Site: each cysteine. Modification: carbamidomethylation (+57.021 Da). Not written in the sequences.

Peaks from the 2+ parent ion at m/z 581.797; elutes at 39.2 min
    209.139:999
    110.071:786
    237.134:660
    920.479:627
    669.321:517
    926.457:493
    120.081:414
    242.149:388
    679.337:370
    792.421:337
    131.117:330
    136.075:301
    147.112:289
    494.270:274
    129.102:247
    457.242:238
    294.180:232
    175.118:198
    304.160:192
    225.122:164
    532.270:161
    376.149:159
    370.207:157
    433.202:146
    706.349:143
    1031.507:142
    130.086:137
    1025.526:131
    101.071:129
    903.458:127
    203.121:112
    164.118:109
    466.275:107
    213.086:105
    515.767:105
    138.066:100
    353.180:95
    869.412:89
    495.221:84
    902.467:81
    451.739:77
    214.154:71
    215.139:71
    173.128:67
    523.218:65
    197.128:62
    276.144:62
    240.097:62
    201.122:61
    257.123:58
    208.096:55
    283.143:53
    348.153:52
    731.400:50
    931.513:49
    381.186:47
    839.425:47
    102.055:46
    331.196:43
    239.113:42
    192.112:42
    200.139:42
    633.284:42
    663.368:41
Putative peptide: HVSGIPDYFK
Reliability: 0.99
PTMs: none; Backbone bonds with an ion: 8 of 9; Observed mass: 1161.579 Da
Fragment matches: 110.071: imm. H, 120.081: imm. F, 129.102: y1-H2O, 130.086: y1-NH3, 136.075: imm. Y, 147.112: y1, 209.139: a2, 213.086: internal PD, 237.134: b2, 294.180: y2, 376.149: internal PDY, 381.186: b4, 457.242: y3, 466.275: a5, 494.270: b5, 523.218: internal PDYF, 669.321: y5, 706.349: b7, 839.425: y7, 869.412: b8, 926.457: y8, 1025.526: y9

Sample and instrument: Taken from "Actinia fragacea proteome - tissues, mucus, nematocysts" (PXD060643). In terms of species, the sample is from Actinia fragacea. Recorded for this sample: extract: SDT buffer protein extract, trypsin digest. Proteins were cut into peptides with trypsin. Fragmentation: HCD; instrument: Q Exactive HF.